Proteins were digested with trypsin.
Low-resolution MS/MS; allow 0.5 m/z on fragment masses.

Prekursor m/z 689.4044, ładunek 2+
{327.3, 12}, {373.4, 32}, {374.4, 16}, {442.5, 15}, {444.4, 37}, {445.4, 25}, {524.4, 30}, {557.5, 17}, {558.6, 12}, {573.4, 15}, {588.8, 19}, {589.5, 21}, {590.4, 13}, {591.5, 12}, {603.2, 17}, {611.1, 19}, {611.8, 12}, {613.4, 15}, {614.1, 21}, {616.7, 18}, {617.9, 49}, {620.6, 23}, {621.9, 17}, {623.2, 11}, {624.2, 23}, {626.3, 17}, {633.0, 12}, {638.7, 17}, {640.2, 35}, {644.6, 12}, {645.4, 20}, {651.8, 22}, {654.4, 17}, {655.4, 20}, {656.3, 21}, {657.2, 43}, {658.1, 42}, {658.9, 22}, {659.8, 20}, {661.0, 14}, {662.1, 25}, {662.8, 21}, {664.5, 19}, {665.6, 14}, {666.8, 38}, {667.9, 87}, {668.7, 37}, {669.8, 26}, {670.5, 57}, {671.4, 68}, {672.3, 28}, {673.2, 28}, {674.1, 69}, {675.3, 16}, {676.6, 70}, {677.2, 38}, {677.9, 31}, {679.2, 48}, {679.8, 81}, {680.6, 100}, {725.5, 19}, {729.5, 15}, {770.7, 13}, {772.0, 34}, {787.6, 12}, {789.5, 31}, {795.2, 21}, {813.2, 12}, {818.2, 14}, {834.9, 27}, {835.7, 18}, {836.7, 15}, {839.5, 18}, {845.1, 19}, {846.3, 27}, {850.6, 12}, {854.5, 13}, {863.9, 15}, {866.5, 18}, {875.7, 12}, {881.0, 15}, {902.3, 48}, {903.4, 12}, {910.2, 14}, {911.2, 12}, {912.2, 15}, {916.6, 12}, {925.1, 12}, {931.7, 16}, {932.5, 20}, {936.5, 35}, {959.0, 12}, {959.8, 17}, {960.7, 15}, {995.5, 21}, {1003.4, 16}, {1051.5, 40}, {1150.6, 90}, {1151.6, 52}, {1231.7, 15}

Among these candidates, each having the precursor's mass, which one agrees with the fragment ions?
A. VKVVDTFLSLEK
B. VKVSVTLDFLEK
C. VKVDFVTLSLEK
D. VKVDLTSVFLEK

Result: C, VKVDFVTLSLEK.

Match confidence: 99%
Annotation: 789.5: y7, 936.5: y8, 1051.5: y9, 1150.6: y10, 640.2: y11++, 327.3: b3, 1231.7: b11, 680.6: precursor-H2O++, 1151.6: y10 M+1